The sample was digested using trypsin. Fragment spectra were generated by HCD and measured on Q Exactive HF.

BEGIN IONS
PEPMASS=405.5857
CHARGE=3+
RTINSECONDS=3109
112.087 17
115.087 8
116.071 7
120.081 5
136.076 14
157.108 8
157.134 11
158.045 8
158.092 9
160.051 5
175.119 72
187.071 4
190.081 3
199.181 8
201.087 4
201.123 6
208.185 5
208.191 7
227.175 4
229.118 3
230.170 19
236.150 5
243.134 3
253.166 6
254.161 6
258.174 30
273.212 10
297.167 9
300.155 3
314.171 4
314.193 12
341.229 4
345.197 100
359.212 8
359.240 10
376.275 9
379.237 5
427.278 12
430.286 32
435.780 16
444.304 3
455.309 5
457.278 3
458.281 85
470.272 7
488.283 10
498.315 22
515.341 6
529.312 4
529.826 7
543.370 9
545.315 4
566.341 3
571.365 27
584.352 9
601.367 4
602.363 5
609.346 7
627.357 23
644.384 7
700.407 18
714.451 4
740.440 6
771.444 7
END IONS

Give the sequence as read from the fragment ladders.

Precursor at m/z 405.5857 and 3+, hence neutral mass 1213.735 Da.

The y series is read from the C-terminus and starts from water plus a proton (19.018):
y1 175.119: +156.101 = R
y3 444.304: +269.185 = a gap that could be L/I + R
y4 515.341: +71.037 = A
y5 644.384: +129.043 = E
Subtracting the last y ion from MH+: 570.36 = a gap, not read here

Reading from the N-terminal end, the b series starts at a proton (1.007):
b1 345.197: +344.190 = D with the terminal +229.16
b2 458.281: +113.084 = L/I
b3 571.365: +113.084 = L/I
b4 700.407: +129.042 = E
b5 771.444: +71.037 = A
Interval from the last b ion to the full peptide (MH+ less H2O): 425.29 = a gap, not read here

These singly charged ions give only part of the sequence: [+229.1629]-DLLEA{269.185}R. Any L could be I.

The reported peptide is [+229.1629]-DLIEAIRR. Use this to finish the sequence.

- IR: calculated 269.185, observed 269.185
Its calculated mass is 1213.735 Da, and the precursor gives 1213.735.

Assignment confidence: almost certain, 99%
Matched peaks:
112.087,R-NH3 immonium
157.108,y1-H2O
158.092,y1-NH3
175.119,y1
199.181,internal LI-CO
201.087,internal EA
227.175,internal LI
230.170,whole tag
243.134,internal IE
258.174,y4²⁺
314.171,internal IEA
314.193,y2-NH3
341.229,internal AIR
345.197,b1
379.237,y6²⁺
427.278,y3-NH3
430.286,a2
435.780,y7²⁺
444.304,y3
458.281,b2
470.272,internal EAIR
498.315,y4-NH3
515.341,y4
543.370,a3
571.365,b3
627.357,y5-NH3
644.384,y5
700.407,b4
740.440,y6-NH3
771.444,b5